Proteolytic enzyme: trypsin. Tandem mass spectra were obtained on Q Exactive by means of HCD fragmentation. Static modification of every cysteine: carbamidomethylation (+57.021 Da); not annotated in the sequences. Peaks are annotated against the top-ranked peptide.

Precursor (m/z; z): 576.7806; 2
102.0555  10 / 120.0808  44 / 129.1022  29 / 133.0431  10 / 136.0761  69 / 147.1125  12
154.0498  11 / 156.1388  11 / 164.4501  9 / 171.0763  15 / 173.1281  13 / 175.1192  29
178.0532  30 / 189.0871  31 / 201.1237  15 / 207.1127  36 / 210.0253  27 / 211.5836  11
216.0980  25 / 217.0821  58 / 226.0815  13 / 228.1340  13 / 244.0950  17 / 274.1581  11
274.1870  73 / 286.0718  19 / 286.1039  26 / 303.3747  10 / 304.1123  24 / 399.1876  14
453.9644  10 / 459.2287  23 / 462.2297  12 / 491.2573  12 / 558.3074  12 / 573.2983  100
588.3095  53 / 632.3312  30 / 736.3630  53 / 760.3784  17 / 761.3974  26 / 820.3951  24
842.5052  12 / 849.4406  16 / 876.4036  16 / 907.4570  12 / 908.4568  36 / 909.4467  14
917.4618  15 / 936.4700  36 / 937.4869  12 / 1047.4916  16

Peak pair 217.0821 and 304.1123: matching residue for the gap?
The gap comes to 87.0302. The residue that fits is serine (S), residue mass 87.0320.

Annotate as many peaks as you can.
mz,ion
175.1192,y1 +R
274.1870,y2 +V
573.2983,y5 +PSD
736.3630,y6 +Y
849.4406,y7 +L
936.4700,y8 +S
217.0821,b2 +SE
304.1123,b3 +S
286.1039,b3-H2O
399.1876,b4-H2O
189.0871,a2
173.1281,int SL-CO
201.1237,int SL
102.0555,imm. E
136.0761,imm. Y

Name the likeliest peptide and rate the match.
  SESLYPSDVR - 99%
Another precursor seems to contribute: GGLYGGPSYCGAPTSQR/3 at m/z 576.60, with b3 228.1340, y4 491.2573, y5 588.3095, y8 876.4036